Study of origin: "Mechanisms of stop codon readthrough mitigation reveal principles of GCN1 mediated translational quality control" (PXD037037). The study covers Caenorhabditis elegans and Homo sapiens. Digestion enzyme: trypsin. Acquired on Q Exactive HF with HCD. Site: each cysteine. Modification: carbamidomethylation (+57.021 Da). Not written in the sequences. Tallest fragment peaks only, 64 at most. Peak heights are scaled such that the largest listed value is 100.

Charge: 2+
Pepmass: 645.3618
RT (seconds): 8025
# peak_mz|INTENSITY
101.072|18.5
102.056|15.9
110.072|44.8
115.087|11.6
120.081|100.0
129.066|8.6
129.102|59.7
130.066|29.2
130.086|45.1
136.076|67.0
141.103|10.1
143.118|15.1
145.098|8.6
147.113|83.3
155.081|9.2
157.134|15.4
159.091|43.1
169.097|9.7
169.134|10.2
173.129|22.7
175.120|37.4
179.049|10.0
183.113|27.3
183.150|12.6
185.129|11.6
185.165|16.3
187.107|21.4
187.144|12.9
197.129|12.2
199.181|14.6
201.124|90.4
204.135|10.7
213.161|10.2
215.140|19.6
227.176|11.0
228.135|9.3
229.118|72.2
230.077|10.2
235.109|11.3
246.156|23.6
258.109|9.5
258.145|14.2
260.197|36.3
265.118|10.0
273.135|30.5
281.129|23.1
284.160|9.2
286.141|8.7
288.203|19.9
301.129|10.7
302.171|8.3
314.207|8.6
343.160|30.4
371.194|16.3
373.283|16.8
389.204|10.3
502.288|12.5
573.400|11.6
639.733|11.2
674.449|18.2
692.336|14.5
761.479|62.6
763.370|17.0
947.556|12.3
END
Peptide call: LDNWSTSLLLK
Conf.: confident, 99%
Modifications: none; Monoisotopic mass: 1288.7027 Da; Error: +4.9 ppm; Explained intensity: 41%; Backbone bonds with an ion: 8 of 10; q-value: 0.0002; Residues whose order the peaks leave open: L1-D2, S7-L8
Fragment assignments:
147.113	y1
260.197	y2
373.283	y3
573.400	y5
674.449	y6
761.479	y7
947.556	y8
229.118	b2
343.160	b3
129.102	y1-H2O
130.086	y1-NH3
201.124	a2
284.160	int. TSL-H2O
302.171	int. TSL
314.207	int. SLL
389.204	int. STSL
159.091	imm(W)